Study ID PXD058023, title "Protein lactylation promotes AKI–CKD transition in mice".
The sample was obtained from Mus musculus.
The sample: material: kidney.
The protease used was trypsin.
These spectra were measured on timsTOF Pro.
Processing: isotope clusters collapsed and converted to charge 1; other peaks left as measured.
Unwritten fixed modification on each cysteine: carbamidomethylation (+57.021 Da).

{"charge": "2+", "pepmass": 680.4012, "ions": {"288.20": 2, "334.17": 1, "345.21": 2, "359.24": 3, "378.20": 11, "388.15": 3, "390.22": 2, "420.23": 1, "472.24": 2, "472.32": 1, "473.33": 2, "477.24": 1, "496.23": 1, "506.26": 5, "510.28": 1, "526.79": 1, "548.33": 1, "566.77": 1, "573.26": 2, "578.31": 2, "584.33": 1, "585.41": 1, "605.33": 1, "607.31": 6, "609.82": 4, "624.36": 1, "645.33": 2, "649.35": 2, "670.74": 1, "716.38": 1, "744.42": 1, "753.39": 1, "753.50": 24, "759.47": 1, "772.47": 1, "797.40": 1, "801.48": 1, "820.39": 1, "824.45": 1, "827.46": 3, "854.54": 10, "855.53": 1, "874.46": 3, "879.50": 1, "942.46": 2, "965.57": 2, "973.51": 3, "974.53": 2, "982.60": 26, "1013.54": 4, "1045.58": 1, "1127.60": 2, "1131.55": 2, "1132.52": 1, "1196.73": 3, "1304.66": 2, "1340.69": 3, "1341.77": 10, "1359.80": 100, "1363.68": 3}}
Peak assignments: y(2) = 288.20, y(3) = 359.24, y(4) = 472.32, y(5) = 585.41, y(7) = 753.50, y(8) = 854.54, y(9) = 982.60, y(10) = 1196.73, b(2) = 378.20, b(3) = 506.26, b(4) = 607.31, y(9)-NH3 = 965.57, precursor = 1359.80
Proposed sequence: YK[+86.0368]QTPALIAIR
Conf.: very likely
Mods: hydroxyisobutyrylation on K2; Elemental formula: C63H106N16O17; Calculated mass: 1358.7922 Da; Explained intensity: 69%; Cleavages seen: 8 of 10; Protein match: 3-alpha-hydroxysteroid dehydrogenase type 1 (Akr1c14, Q91WT7); Protein's organism: Mus musculus; Neutral mass: 1358.788 Da; Order not shown by the fragments: P5-A6, I10-R11